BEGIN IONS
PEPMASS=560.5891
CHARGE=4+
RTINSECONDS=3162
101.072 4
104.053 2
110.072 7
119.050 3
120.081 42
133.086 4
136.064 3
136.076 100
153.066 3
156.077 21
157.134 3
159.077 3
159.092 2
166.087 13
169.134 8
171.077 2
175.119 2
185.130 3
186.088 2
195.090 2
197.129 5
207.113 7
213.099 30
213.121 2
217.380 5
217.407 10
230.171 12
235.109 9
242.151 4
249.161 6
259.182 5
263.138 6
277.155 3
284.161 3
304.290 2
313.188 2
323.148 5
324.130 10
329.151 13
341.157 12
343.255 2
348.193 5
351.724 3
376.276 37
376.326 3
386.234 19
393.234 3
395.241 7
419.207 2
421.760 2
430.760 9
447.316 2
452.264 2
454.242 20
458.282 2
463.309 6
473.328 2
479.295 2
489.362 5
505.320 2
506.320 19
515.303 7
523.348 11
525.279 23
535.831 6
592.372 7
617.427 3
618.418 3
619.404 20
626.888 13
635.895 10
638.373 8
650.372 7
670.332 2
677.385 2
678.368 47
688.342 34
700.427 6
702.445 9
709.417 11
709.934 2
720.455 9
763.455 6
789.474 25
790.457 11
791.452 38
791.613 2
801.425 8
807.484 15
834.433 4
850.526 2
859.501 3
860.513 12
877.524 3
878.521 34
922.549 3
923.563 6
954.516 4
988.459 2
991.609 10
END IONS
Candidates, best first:
* (tmt)-K(tmt)PDGTLISFIADFK(tmt): 0.99
Elemental formula: C97[13C]12H174N19[15N]3O27 | Intensity explained: 19% | Bond coverage: 8 of 13 | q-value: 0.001 | Organism: Rattus norvegicus | Neutral mass: 2238.327 Da | Order not fixed by the main ion series: K1-T5, F9-I10
Marked peaks:
376.28	y_1 +K(tmt)
523.35	y_2 +F
638.37	y_3 +D
709.42	y_4 +A
479.30	b_5++
535.83	b_6++ +L
592.37	b_7++ +I
635.90	b_8++ +S
506.32	y_2-NH3
626.89	b_8-H2O++
700.43	b_9-H2O++
120.08	imm(F)
230.17	intact tag

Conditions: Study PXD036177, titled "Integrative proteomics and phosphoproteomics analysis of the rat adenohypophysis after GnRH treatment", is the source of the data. Biological source: Rattus norvegicus. Sample details: material: adenohypophysis; multiplexed conditions: negative control and GnRH (gonadorelin) treated. The digest was prepared with trypsin. How were the spectra acquired? On Q Exactive HF, using HCD.